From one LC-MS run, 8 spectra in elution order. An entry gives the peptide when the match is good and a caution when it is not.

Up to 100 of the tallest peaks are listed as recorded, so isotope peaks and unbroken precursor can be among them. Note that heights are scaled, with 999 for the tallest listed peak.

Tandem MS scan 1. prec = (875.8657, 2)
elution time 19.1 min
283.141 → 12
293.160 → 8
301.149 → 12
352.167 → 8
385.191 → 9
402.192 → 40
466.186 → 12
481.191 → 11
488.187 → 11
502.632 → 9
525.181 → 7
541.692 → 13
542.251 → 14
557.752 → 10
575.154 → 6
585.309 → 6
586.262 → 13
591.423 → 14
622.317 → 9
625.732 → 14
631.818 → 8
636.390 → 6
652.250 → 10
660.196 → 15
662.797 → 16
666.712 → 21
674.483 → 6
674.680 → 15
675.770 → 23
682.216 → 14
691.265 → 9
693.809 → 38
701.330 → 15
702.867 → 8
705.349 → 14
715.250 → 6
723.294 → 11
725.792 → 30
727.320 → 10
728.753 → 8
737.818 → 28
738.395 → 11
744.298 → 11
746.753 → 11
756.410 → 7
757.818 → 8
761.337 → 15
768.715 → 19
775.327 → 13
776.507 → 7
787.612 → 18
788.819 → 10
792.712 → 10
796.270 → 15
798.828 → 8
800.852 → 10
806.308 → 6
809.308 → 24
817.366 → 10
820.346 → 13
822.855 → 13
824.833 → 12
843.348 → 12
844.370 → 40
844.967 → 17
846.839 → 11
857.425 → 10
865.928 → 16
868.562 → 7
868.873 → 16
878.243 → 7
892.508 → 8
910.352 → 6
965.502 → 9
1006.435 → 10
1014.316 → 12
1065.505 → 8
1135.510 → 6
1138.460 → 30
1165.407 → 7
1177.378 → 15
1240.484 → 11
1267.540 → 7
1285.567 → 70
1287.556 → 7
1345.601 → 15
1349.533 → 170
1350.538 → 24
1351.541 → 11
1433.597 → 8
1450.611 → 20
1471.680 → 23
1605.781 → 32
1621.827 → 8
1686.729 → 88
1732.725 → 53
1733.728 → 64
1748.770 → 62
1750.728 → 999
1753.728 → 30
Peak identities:
mz,ion
1349.533,y10
725.792,y11(2+)
775.327,y12(2+)
301.149,b3
402.192,b4
283.141,b3-18
1165.407,b10-17
1750.728,p
1350.538,y10+i
1351.541,y10+2i
Candidates:
#1 NSVTPDM(ox)M(diox)EEMYKK - 15%
#2 NSVTPDM(diox)MEEM(ox)YKK - 10%
#3 NSVTPDMM(diox)EEM(ox)YKK - 10%
Same sequence; the site is what is uncertain.

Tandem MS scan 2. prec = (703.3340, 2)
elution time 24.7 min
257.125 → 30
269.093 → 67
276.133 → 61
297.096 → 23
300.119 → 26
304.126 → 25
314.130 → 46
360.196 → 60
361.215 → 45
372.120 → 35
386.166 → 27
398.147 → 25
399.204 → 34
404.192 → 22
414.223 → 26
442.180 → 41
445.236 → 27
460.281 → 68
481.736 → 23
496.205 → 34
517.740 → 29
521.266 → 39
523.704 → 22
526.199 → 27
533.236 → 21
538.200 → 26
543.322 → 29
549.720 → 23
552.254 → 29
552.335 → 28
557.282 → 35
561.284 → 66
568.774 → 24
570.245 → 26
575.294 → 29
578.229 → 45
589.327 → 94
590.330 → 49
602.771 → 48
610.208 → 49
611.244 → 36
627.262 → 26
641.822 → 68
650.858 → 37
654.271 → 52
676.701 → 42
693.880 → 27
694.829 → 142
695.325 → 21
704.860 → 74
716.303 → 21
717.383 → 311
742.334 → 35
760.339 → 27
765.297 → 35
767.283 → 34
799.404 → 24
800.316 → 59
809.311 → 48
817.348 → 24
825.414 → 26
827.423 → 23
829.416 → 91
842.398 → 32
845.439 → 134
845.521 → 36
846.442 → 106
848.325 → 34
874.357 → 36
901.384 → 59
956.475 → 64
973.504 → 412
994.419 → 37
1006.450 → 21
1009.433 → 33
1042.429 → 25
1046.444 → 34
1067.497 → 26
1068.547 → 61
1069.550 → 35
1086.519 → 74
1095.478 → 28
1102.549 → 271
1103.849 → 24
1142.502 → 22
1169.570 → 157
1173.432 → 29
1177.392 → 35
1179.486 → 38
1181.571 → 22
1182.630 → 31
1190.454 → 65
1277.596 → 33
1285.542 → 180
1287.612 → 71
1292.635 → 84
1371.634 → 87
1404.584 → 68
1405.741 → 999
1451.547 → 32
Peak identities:
mz,ion
361.215,y3
460.281,y4
589.327,y5
717.383,y6
845.439,y7
973.504,y8
1102.549,y9
304.126,b2
817.348,b6
827.423,y7-18
414.223,y7-18(2+)
956.475,y8-17
1287.612,y10-17
800.316,b6-17
276.133,a2
694.829,p-17(2+)
386.166,internal EQQ
590.330,y5+i
695.325,p-17(2+)+i
846.442,y7+i
Candidates:
#1 TW(ox)EQQQEVVSR - 75%

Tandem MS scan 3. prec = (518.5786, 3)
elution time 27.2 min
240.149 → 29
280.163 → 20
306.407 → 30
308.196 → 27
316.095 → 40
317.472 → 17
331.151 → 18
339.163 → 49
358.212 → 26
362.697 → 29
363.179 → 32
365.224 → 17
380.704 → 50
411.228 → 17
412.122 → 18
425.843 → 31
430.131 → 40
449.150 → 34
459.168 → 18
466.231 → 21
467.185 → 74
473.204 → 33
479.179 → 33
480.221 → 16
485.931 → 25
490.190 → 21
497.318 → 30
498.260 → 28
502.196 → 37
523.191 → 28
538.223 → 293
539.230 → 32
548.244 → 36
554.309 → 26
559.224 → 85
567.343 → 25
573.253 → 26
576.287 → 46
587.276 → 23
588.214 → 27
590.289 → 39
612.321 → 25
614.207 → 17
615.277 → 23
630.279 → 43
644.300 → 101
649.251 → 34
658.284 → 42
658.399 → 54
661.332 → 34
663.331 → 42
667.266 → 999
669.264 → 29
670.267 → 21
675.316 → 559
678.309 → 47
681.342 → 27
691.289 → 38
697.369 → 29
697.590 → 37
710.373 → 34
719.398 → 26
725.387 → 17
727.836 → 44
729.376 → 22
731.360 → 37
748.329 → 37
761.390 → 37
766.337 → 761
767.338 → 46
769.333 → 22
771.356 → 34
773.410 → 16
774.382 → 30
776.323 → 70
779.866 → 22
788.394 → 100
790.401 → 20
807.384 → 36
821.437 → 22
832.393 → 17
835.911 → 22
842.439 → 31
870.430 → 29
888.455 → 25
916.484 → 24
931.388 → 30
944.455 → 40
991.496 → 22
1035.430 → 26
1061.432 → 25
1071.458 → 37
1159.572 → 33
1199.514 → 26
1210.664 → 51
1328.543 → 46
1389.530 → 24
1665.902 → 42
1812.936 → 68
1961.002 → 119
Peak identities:
mz,ion
467.185,y3
538.223,y4
667.266,y5
766.337,y6
727.836,y12(2+)
675.316,b6
788.394,b7
649.251,y5-18
748.329,y6-18
658.284,b6-17
771.356,b7-17
870.430,b8-17
539.230,y4+i
767.338,y6+i
Candidates:
#1 VKEGM(ox)NIVEAM(diox)ER - 90%
Mods: oxidation on M5 and dioxidation on M11 | Chemical formula: C62H108N18O24S2 | Monoisotopic mass: 1552.7225 Da | Mass error: -5.5 ppm | Species: Homo sapiens | Order not fixed by the main ion series: K2-N6, M11-R13

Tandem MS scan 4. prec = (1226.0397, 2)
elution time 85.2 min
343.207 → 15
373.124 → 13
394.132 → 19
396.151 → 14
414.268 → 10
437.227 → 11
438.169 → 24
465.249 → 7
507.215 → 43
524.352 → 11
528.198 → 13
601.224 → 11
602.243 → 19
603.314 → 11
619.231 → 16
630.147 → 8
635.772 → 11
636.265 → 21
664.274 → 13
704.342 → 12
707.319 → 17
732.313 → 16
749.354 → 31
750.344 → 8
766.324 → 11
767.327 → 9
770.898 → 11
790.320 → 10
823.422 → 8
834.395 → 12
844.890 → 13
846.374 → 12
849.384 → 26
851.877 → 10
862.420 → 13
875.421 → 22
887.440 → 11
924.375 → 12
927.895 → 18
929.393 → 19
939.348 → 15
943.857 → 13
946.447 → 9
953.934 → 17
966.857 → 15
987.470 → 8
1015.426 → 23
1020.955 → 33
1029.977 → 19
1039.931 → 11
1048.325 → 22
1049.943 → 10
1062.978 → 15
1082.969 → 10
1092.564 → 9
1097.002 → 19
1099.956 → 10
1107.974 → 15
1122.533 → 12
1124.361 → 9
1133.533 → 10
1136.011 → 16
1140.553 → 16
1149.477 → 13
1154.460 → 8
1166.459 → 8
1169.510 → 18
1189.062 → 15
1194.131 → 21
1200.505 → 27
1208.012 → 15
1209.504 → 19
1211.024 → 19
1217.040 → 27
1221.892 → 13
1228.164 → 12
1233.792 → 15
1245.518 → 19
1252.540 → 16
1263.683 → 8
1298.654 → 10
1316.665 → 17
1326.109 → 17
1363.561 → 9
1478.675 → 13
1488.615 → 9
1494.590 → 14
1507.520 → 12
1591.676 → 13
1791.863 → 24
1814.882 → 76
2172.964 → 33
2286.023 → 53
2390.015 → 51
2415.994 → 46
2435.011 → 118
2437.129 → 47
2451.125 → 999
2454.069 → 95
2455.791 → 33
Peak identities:
mz,ion
394.132,y3
507.215,y4
636.265,y5
749.354,y6
862.420,y7
1097.002,y18(2+)
1245.518,b10
1488.615,b12
851.877,b14(2+)
2286.023,b19
619.231,y5-17
732.313,y6-17
946.447,y8-17
1020.955,b17-17(2+)
1217.040,p-18(2+)
Candidates:
#1 EENLSMHQM(diox)LDQTLLELNNM(ox) - 30%
#2 EENLSM(diox)HQMLDQTLLELNNM(ox) - 5%
Same sequence; the site is what is uncertain.

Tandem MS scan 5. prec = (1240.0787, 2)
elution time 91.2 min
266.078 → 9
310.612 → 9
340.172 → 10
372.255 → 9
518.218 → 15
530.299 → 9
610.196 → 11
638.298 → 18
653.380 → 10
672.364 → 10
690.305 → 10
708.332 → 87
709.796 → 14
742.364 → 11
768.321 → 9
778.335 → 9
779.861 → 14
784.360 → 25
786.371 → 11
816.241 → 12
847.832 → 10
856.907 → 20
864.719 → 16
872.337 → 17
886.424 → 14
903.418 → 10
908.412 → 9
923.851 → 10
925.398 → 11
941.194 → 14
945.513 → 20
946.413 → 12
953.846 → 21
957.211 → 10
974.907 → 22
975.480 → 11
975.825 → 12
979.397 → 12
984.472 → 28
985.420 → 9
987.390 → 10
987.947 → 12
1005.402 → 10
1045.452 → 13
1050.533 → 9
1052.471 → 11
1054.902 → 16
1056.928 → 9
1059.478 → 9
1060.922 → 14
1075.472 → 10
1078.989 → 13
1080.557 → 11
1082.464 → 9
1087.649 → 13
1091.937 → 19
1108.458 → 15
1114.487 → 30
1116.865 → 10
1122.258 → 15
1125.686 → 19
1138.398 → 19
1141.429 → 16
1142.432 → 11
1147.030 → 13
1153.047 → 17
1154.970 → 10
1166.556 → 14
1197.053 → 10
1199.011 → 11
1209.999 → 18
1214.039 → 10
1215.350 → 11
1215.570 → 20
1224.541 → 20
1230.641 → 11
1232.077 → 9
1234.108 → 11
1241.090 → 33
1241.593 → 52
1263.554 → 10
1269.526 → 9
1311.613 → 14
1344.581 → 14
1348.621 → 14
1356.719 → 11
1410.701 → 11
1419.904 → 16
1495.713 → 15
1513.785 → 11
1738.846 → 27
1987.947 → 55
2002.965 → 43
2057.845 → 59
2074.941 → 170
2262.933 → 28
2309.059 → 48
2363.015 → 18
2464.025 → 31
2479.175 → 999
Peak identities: -
Candidates: unidentified

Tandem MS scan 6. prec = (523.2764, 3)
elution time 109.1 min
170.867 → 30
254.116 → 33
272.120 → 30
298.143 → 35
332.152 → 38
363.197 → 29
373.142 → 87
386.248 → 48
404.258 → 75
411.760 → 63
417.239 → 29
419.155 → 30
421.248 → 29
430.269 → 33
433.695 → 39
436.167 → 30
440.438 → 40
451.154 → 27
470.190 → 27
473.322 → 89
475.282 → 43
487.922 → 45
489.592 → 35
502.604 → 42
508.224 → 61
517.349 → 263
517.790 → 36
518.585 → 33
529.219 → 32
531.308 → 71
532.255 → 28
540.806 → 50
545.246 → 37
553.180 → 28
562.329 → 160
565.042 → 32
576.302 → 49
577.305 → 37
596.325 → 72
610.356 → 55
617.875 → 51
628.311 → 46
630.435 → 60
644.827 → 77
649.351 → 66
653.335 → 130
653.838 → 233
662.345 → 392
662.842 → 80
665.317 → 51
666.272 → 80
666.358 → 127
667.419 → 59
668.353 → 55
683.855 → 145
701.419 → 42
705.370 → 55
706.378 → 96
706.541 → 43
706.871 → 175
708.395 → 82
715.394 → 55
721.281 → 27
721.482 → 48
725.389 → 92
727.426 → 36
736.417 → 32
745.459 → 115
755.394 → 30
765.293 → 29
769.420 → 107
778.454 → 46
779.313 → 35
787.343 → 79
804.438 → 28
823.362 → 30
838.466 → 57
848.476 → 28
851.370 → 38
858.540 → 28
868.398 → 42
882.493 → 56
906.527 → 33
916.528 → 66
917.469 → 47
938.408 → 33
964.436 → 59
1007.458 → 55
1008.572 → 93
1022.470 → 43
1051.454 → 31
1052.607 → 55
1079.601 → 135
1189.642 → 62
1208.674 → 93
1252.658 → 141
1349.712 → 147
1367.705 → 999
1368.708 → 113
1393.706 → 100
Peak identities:
mz,ion
404.258,y3
517.349,y4
630.435,y5
745.459,y6
858.540,y7
706.378,y12(2+)
272.120,b3
823.362,b8
938.408,b9
1393.706,b13
386.248,y3-18
254.116,b3-18
Candidates:
#1 GVDEATIIDILTKR + an aluminium ion in place of three protons (+23.958 Da) (site open) - 40%

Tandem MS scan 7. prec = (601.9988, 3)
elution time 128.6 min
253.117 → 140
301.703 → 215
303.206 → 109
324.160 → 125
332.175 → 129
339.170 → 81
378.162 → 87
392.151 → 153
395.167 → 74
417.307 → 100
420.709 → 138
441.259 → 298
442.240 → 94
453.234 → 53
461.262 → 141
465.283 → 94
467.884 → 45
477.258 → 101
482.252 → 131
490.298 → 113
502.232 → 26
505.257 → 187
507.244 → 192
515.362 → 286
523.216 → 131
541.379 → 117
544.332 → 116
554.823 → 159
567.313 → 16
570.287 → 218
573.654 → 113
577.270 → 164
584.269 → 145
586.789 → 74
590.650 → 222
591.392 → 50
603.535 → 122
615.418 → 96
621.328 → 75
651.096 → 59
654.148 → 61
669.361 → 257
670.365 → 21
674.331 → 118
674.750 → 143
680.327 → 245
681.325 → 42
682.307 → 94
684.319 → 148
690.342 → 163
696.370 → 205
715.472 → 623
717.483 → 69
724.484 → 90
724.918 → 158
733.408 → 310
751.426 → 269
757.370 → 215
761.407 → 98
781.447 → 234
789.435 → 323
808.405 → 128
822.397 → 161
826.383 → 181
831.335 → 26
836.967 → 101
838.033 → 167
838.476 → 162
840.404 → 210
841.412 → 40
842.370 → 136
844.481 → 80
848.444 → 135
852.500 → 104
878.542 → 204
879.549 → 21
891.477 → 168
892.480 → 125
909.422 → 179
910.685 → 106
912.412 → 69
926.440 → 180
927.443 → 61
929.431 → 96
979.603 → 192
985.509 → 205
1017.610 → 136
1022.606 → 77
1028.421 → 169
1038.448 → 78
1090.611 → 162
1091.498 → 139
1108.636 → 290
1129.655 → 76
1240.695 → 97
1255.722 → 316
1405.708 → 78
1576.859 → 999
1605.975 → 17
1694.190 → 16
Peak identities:
mz,ion
515.362,y4
301.703,y5(2+)
715.472,y6
878.542,y7
979.603,y8
490.298,y8(2+)
1108.636,y9
554.823,y9(2+)
1255.722,y10
1576.859,y13
339.170,b3
696.370,b6
1090.611,y9-18
724.918,y12-17(2+)
836.967,y14-17(2+)
909.422,b8-17
507.244,internal ETYL
879.549,y7+i
Candidates:
#1 NLE(-h2o)PLFETYLSVLRK - 85%
Mods: dehydration on E3 | Chemical formula: C85H134N20O23 | Monoisotopic mass: 1802.9931 Da | Mass error: -10.2 ppm | Species: Homo sapiens | Order not fixed by the main ion series: N1-L2, P4-L5, V12-K15

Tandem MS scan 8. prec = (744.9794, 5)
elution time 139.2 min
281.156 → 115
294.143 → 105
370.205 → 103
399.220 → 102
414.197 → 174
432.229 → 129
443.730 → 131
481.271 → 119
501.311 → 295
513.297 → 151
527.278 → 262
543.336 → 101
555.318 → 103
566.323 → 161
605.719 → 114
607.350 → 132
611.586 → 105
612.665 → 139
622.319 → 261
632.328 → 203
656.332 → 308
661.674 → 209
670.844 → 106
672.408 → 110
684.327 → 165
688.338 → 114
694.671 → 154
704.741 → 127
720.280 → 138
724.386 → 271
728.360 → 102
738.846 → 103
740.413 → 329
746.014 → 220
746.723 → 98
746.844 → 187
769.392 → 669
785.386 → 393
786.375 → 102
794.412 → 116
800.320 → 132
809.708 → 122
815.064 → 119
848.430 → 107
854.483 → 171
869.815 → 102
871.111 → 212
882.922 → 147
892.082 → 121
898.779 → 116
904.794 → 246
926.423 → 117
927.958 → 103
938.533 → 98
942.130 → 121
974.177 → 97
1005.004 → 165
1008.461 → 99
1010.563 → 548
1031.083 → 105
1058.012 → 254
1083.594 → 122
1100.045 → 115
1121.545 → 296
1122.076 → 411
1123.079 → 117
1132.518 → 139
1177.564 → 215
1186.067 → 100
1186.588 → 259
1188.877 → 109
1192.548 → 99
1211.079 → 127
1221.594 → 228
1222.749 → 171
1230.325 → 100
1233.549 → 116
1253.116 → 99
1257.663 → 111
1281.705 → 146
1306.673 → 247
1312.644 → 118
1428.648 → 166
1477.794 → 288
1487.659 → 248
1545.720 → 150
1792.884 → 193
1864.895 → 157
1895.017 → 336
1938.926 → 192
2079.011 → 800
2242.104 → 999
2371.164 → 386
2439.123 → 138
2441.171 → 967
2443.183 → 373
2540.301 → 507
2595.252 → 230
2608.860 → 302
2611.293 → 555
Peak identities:
mz,ion
501.311,y4
769.392,y12(2+)
1792.884,y14
1005.004,y16(2+)
2371.164,y19
1186.067,y19(2+)
1221.594,y20(2+)
1306.673,y22(2+)
656.332,b6
1010.563,b9
1177.564,y19-17(2+)
2595.252,y22-17
1083.594,b20-18(2+)
2540.301,b23-17
Candidates:
#1 LEIGQDLIQVAVAQYADTVRPEFYFN(deam)THPTKR - 40%
#2 LEIGQDLIQVAVAQ(deam)YADTVRPEFYFNTHPTKR - 30%
#3 LEIGQDLIQVAVAQYADTVRPEFYFNTHPTKR isolated at M+1 - 5%

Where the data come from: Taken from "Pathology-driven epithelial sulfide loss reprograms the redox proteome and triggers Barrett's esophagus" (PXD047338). This sample is of Homo sapiens origin. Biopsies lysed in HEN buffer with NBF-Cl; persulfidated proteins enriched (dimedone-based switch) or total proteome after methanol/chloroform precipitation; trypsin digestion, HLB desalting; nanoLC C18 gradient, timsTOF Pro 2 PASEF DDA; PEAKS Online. The protease here was trypsin. The instrument was timsTOF Pro 2.